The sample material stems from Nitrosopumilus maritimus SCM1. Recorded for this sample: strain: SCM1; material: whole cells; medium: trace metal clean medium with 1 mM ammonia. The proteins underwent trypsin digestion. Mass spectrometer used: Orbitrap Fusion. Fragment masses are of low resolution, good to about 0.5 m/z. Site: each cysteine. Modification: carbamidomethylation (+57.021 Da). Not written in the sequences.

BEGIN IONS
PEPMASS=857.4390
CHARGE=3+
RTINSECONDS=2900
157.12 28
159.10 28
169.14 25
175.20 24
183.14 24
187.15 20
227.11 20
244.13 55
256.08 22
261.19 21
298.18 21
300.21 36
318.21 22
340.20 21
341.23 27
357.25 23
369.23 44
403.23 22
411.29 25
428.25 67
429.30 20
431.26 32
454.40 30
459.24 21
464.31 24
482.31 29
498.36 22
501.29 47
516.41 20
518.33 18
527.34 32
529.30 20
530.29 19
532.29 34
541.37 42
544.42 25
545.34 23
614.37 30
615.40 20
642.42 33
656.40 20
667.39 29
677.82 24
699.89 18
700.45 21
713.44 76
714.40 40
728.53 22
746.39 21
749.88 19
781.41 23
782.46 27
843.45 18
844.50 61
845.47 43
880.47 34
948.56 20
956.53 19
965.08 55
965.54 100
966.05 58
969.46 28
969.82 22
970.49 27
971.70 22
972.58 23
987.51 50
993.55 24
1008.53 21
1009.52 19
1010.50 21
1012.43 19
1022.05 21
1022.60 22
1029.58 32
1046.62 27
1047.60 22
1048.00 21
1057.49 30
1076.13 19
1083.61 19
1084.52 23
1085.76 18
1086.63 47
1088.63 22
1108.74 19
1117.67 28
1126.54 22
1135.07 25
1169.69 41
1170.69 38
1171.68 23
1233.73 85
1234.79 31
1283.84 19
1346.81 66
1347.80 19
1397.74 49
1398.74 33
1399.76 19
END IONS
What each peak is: 459.24 = y4+; 667.39 = y6+ +HA; 782.46 = y7+ +D; 1397.74 = y12+; 749.88 = y13++ +T; 965.08 = y17++; 529.30 = b5+; 642.42 = b6+ +L; 700.45 = b13++; 159.10 = imm. W; 1398.74 = y12+ M+1
Candidate: LGDGWLPIGYTPELFEDHAAQIK, 90%
Monoisotopic mass: 2569.2853 Da | Explained intensity: 11% | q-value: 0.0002 | Protein: Luciferase family protein (Nmar_1109, A9A4M7) | Position in protein: 195-217 | Protein's organism: Nitrosopumilus maritimus